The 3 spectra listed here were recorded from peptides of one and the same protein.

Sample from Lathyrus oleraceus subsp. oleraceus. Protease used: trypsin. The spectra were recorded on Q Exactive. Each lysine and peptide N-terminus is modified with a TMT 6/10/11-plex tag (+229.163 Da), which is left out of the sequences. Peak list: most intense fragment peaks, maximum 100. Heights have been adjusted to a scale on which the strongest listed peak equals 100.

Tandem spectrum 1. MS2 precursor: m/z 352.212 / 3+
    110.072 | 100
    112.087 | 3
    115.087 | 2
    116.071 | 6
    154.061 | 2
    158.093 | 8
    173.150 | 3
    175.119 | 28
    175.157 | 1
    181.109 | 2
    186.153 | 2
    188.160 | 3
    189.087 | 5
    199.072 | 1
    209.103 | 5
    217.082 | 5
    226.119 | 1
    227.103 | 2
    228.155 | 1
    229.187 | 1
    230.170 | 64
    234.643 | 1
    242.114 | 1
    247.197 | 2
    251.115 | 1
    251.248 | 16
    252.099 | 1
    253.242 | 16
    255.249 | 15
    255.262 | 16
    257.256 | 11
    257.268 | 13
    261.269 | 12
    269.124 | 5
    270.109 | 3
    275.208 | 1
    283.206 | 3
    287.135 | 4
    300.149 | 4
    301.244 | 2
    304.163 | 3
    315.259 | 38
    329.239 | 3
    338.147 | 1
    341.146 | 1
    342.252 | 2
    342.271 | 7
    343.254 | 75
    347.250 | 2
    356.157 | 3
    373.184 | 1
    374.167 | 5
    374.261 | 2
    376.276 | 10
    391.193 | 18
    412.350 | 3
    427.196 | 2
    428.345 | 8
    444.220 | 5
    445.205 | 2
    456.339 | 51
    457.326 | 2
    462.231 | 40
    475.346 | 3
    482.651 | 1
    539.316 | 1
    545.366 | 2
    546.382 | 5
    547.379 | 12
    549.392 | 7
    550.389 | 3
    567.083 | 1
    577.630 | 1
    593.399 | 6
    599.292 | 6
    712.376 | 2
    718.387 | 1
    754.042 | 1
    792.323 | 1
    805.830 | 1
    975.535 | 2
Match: ILHASER
How sure: 99%
Peaks accounted for: 175.119 (y1), 304.163 (y2), 391.193 (y3), 462.231 (y4), 599.292 (y5), 300.149 (y5 2+), 712.376 (y6), 343.254 (b1), 456.339 (b2), 593.399 (b3), 158.093 (y1-NH3), 287.135 (y2-NH3), 373.184 (y3-H2O), 374.167 (y3-NH3), 444.220 (y4-H2O), 445.205 (y4-NH3), 315.259 (a1), 428.345 (a2), 181.109 (int. HA-CO), 189.087 (int. SE-CO), 199.072 (int. SE-H2O), 209.103 (int. HA), 217.082 (int. SE), 110.072 (immonium H), 112.087 (immonium R-NH3), 230.170 (cleaved tag)

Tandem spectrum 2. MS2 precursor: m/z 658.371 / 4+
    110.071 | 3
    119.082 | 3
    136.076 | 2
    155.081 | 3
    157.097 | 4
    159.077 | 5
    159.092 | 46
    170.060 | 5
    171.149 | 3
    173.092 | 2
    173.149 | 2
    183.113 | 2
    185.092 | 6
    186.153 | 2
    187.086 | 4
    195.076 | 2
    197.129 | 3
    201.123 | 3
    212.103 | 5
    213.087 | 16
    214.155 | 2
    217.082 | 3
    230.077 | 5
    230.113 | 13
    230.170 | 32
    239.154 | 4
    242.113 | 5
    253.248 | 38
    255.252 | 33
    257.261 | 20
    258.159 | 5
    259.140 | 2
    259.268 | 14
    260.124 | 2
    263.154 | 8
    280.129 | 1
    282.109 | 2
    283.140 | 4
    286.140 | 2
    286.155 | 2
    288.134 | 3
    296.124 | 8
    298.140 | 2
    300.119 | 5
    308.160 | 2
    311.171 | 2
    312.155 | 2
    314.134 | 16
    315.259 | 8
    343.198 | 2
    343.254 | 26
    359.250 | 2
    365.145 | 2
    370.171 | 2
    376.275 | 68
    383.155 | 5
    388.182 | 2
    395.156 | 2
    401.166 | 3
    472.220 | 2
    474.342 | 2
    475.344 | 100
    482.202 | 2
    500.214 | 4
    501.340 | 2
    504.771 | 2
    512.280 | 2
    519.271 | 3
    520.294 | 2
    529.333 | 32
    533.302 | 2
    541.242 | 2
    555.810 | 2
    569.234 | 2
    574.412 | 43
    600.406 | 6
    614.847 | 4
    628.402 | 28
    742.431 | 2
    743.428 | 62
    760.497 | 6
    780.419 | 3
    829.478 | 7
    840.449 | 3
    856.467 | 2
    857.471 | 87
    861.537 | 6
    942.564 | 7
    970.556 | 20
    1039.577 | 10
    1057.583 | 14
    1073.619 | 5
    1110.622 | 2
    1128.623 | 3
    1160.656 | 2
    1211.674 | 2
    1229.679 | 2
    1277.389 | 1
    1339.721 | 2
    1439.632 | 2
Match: IWVDNISATQISPDTWVVK
How sure: 99%
Peaks accounted for: 376.275 (y1), 475.344 (y2), 574.412 (y3), 760.497 (y4), 861.537 (y5), 1073.619 (y7), 1160.656 (y8), 343.254 (b1), 529.333 (b2), 628.402 (b3), 743.428 (b4), 857.471 (b5), 970.556 (b6), 1057.583 (b7), 1128.623 (b8), 1229.679 (b9), 359.250 (y1-NH3), 840.449 (b5-NH3), 1039.577 (b7-H2O), 1110.622 (b8-H2O), 1339.721 (b10-H2O), 315.259 (a1), 501.340 (a2), 600.406 (a3), 829.478 (a5), 942.564 (a6), 155.081 (int. AT-H2O), 157.097 (int. SP-CO), 159.077 (int. SA), 173.092 (int. AT), 183.113 (int. IS-H2O), 185.092 (int. SP), 201.123 (int. IS), 212.103 (int. TQ-H2O), 213.087 (int. PD), 217.082 (int. DT), 230.077 (int. DN), 230.113 (int. TQ), 242.113 (int. SAT-H2O), 258.159 (int. WV-CO), 260.124 (int. SAT), 282.109 (int. SPD-H2O), 286.155 (int. WV), 288.134 (int. TW), 296.124 (int. PDT-H2O), 300.119 (int. SPD), 314.134 (int. PDT), 343.198 (int. TQI), 388.182 (int. SATQ), 401.166 (int. SPDT), 500.214 (int. PDTW), 159.092 (immonium W), 230.170 (cleaved tag)

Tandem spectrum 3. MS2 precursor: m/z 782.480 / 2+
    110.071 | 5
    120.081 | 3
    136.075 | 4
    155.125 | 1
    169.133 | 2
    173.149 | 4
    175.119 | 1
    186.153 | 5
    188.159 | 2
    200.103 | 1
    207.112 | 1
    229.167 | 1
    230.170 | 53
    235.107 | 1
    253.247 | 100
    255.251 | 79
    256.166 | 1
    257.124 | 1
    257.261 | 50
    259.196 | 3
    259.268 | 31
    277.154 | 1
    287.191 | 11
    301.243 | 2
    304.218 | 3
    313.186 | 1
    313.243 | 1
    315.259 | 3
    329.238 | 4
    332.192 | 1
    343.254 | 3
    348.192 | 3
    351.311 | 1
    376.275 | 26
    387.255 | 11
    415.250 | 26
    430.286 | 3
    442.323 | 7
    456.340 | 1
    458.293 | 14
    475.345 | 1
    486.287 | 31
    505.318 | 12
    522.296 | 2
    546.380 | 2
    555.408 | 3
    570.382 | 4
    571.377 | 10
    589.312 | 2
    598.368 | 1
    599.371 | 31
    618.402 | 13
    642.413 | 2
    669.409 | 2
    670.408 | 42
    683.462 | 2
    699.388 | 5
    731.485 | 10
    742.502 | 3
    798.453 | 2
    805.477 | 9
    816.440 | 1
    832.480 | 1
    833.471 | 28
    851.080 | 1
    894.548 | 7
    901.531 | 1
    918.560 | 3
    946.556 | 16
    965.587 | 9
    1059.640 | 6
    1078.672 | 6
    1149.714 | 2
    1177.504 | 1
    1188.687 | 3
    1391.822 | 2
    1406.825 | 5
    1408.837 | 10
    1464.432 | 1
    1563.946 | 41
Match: GQALAYLLEK
How sure: 99%
Peaks accounted for: 376.275 (y1), 505.318 (y2), 618.402 (y3), 731.485 (y4), 894.548 (y5), 965.587 (y6), 1078.672 (y7), 1149.714 (y8), 287.191 (b1), 415.250 (b2), 486.287 (b3), 599.371 (b4), 670.408 (b5), 833.471 (b6), 946.556 (b7), 1059.640 (b8), 1188.687 (b9), 816.440 (b6-NH3), 259.196 (a1), 387.255 (a2), 458.293 (a3), 571.377 (a4), 642.413 (a5), 805.477 (a6), 918.560 (a7), 1563.946 (precursor), 256.166 (int. ALA), 313.186 (int. QAL), 348.192 (int. LAY), 136.075 (immonium Y), 230.170 (cleaved tag)

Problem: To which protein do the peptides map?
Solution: Sucrose-phosphatase (KIW84_062492, A0A9D4W606, Pisum sativum).

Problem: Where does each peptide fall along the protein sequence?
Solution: GQALAYLLEK (177-186), ILHASER (241-247), IWVDNISATQISPDTWVVK (354-372).

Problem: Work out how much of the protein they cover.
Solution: That is 36 of 419 residues, so 9%.